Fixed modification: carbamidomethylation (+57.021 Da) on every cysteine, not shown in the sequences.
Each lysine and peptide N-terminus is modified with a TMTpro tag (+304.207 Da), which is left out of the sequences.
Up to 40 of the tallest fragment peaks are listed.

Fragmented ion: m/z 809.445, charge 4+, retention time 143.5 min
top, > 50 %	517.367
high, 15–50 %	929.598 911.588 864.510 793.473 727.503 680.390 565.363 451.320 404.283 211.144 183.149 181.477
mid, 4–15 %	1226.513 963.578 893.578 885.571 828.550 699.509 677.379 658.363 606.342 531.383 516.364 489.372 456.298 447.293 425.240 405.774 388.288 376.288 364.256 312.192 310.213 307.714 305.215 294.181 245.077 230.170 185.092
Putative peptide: VLPLTTPLVDGEDESSGASVVAIDNK
Estimated probability: 90%
Modifications: only the fixed ones | Formula: C129[13C]14H238N30[15N]4O49 | Calculated monoisotopic mass: 3233.7528 Da | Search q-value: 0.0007 | Measured neutral mass: 3233.751 Da
Fragment annotation:
- 183.149: LP-CO internal
- 211.144: LP internal
- 245.077: ED internal
- 294.181: PLT-H2O internal
- 305.215: whole tag
- 310.213: PLV internal
- 312.192: PLT internal
- 376.288: a1
- 404.283: b1
- 425.240: PLVD internal
- 451.320: y1
- 489.372: a2
- 517.367: b2
- 565.363: y2
- 680.390: y3
- 699.509: a4
- 727.503: b4
- 793.473: y4
- 828.550: b5
- 864.510: y5
- 911.588: b6-H2O
- 929.598: b6
- 963.578: y6

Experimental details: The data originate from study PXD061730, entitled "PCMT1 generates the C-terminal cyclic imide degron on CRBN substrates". Species in the dataset: Homo sapiens and Mus musculus. Sample conditions: run type: fraction series; material: hippocampus; tmt channels: wild type and Crbn knockout mice (4 each); fraction: 7. Proteins were cut into peptides with trypsin. Instrument = Orbitrap Eclipse; fragmentation = HCD.